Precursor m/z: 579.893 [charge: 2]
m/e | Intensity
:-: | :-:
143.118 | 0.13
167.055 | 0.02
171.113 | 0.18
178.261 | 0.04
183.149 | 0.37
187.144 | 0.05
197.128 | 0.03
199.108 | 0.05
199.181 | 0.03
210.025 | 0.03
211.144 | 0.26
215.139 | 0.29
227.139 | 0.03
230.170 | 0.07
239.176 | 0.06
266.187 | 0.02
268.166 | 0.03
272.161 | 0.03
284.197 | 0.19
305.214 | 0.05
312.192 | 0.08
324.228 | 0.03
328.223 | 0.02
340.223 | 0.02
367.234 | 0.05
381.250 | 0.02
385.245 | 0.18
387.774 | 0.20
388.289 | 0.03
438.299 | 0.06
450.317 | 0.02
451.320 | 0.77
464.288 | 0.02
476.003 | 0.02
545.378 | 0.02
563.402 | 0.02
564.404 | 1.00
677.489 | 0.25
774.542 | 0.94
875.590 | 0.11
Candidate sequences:
1. GLITPIIK(tmtpro) - 99%
Modified residues: a TMTpro tag on K8 | Cleavages seen: 6 of 7 | Protein: Pyruvate dehydrogenase protein X component, mitochondrial (Pdhx, Q8BKZ9) | Residues: 372-379
Peak identities: 143.118 is a2 | 171.113 is b2 | 183.149 is int PI-CO | 187.144 is int IT-CO | 197.128 is int IT-H2O | 199.108 is int TP | 211.144 is int PI | 215.139 is int IT | 266.187 is b3-H2O | 284.197 is b3 | 305.214 is tag ion | 312.192 is int ITP | 324.228 is int PII | 328.223 is int LIT | 367.234 is b4-H2O | 385.245 is b4 | 387.774 is y4^2 | 438.299 is y5^2 | 451.320 is y1 | 464.288 is b5-H2O | 564.404 is y2 | 677.489 is y3 | 774.542 is y4 | 875.590 is y5

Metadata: Derived from Mus musculus. Peptides were generated by digestion with trypsin. Precursors were fragmented using HCD; instrument: Orbitrap Fusion Lumos.